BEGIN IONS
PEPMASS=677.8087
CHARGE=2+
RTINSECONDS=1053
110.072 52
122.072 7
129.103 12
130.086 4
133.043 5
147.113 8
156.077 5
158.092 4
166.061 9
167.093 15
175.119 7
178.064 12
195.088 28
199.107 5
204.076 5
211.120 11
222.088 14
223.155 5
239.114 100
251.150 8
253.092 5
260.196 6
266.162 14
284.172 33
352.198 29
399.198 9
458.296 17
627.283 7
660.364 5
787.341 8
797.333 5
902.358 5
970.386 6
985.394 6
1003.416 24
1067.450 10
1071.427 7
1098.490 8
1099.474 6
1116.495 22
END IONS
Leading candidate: THLTDC[Carbamidomethyl]LDDHK, 99%
Modified residues: carbamidomethylation on C6
Calculated monoisotopic mass: 1353.5983 Da
Error: +3.3 ppm
Bonds covered: 7 of 10
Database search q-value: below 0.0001
Precursor neutral mass: 1353.603 Da
Fragment matches: [(110.072, "Imm-H"), (129.103, "y1-H2O"), (130.086, "y1-NH3"), (133.043, "Imm-C(cam)"), (147.113, "y1"), (211.120, "a2"), (223.155, "int(HL-CO)"), (239.114, "b2"), (251.150, "int(HL)"), (253.092, "int(DH)"), (266.162, "y2-H2O"), (284.172, "y2"), (352.198, "b3"), (399.198, "y3"), (627.283, "y10++"), (787.341, "y6"), (1003.416, "y8"), (1098.490, "y9-H2O"), (1099.474, "y9-NH3"), (1116.495, "y9")]

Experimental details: The peptides come from proteins digested with trypsin. Frag. method: HCD.